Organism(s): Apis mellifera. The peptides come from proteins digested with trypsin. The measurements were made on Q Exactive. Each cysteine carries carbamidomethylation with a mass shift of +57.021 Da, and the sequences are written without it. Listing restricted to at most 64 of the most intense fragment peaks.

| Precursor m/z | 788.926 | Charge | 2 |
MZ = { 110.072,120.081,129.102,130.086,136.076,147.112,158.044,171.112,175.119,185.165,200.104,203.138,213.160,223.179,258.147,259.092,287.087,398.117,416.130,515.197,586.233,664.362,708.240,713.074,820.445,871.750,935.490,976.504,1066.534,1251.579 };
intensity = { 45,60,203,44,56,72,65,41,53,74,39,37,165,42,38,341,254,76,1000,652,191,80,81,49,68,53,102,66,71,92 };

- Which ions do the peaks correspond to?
    129.10 y1-H2O
  130.09 y1-NH3
  136.08 imm. Y
  147.11 y1
  185.17 a2
  213.16 b2
  664.36 y6
  820.45 y8
  935.49 y9
  1066.53 y10
  1251.58 y12

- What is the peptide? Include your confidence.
  VLINAMN[Deamidated]GVTGPYVK, probability 98%

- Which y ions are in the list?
  y1, y6, y8, y9, y10 and y12.

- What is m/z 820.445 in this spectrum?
  At m/z 820.445 the ion is y8, which denotes the last 8 residues (GVTGPYVK), charge 1+.